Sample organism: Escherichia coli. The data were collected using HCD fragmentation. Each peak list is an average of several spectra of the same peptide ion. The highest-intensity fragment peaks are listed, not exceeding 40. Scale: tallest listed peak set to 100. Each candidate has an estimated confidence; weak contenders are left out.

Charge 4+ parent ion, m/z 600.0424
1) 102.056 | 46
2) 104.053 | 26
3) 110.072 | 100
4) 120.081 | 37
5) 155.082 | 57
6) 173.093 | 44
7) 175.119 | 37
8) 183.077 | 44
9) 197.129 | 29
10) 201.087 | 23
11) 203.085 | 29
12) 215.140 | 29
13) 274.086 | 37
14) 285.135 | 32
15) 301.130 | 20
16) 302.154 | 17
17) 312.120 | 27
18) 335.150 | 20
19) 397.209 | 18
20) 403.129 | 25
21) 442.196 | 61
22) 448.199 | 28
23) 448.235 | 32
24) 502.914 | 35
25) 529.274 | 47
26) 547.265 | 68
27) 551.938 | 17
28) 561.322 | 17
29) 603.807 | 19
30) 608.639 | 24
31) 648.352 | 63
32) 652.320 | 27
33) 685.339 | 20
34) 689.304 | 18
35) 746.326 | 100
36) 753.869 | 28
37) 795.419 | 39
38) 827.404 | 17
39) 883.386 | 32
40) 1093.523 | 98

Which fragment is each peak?
110.072 imm H | 746.326 y7 | 1093.523 y10 | 547.265 y10++ | 442.196 y8++ | 529.274 y5 | 102.056 a1 | 183.077 b2-H2O | 173.093 a2 | 175.119 y1 | 120.081 imm F | 502.914 y13+++ | 883.386 y8 | 285.135 internal FH | 203.085 internal MA | 448.199 internal FHY | 753.869 y13++ | 652.320 y17+++ | 312.120 b3-H2O | 104.053 imm M | 608.639 y16+++ | 201.087 b2 | 685.339 y12++ | 301.130 internal HY | 603.807 y11++ | 689.304 y6 | 551.938 y14+++ | 302.154 internal MAV | 827.404 y14++

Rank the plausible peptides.
EAEIMAVFHYIPLHGC[+57.0215]PAGER 99%

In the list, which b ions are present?
b2.

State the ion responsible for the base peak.
The peak at m/z 110.072 is assigned to imm H, which represents the immonium ion of histidine.

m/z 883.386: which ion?
Peak m/z 883.386 -> y8: the last 8 residues (HGCPAGER), charge 1+.